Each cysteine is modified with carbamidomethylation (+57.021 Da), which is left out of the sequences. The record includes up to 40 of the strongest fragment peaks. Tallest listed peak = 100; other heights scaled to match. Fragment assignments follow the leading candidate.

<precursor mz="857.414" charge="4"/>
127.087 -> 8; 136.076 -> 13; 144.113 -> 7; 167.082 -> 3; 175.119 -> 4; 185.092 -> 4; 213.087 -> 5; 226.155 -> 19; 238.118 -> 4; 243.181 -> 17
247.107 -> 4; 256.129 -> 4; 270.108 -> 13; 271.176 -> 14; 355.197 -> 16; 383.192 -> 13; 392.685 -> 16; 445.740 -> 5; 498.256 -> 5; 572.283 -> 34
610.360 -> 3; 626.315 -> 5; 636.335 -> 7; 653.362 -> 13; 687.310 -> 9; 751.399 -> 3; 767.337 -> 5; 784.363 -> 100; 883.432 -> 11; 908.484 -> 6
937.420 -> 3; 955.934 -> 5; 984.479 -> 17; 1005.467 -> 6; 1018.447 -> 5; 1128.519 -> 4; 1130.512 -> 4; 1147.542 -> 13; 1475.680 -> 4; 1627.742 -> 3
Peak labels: 175.119 -> y1, 572.283 -> y4, 687.310 -> y5, 784.363 -> y6, 392.685 -> y6^2, 883.432 -> y7, 984.479 -> y8, 1147.542 -> y9, 751.399 -> b7, 767.337 -> y6-NH3, 1130.512 -> y9-NH3, 636.335 -> b6-H2O, 167.082 -> internal PS-H2O, 185.092 -> internal PS, 213.087 -> internal PD, 238.118 -> internal PSA-H2O, 256.129 -> internal PSA, 355.197 -> internal GLPS, 383.192 -> internal DGLP, 498.256 -> internal PSALE, 626.315 -> internal PSALEQ, 136.076 -> imm(Y)
Shortlist:
- (fo)-KVP(ox)DGLPSALEQLYMEHNNVYTVPDSYFR, 35%
- another sequence or form, 65%

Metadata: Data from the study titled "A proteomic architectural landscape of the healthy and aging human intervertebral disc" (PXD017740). The biological material was derived from Homo sapiens. The protease used was trypsin. Instrument used: Orbitrap Fusion Lumos. Fragmentation used: HCD.